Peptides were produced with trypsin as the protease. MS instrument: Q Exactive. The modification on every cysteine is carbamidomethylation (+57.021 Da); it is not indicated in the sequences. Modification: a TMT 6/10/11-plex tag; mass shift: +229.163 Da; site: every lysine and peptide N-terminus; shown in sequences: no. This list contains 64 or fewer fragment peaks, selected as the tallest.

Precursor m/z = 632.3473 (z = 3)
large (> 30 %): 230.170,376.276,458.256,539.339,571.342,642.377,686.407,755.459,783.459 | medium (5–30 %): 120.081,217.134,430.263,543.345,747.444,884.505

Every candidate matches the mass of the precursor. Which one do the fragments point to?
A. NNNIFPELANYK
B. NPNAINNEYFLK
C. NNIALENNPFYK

NNIALENNPFYK (C). The matched b and y ions number 3 for A, 1 for B and 9 for C.

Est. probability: 99%
Interpreted peaks:
imm. F 120.081
tag ion 230.170
y1 376.276
a2 430.263
b2 458.256
y2 539.339
a3 543.345
b3 571.342
b4 642.377
y3 686.407
b5 755.459
y4 783.459
b6 884.505